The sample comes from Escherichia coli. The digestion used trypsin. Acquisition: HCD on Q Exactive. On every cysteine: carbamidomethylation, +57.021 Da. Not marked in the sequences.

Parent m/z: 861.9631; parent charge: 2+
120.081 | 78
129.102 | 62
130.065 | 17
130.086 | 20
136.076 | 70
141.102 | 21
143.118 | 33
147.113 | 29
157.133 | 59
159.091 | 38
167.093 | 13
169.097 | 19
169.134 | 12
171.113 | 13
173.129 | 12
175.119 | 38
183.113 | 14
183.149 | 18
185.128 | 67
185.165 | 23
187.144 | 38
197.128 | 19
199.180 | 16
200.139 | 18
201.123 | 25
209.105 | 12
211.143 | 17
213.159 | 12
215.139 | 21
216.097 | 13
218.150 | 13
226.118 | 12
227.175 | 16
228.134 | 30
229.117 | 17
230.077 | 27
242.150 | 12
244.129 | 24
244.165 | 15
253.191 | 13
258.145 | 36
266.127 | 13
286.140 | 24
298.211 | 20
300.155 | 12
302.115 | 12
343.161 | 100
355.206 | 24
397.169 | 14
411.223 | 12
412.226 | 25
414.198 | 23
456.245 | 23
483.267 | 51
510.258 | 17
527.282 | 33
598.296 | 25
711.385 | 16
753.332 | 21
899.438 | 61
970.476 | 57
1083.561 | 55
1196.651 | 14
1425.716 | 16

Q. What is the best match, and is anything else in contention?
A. AIINDILAGMLDAGHAK
Certainty: confident

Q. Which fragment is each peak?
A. y1-H2O+ (129.10) | y1-NH3+ (130.09) | y1+ (147.11) | a2+ (157.13) | b2+ (185.13) | y2-H2O+ (200.14) | y2-NH3+ (201.12) | y2+ (218.15) | int. LAG (242.15) | int. AGH (266.13) | b3+ (298.21) | int. LDA (300.16) | int. IND (343.16) | y3+ (355.21) | y4+ (412.23) | int. IIND (456.25) | y5+ (483.27) | b5-NH3+ (510.26) | b5+ (527.28) | y6+ (598.30) | y7+ (711.39) | y9+ (899.44) | y10+ (970.48) | y11+ (1083.56) | y12+ (1196.65) | y14+ (1425.72)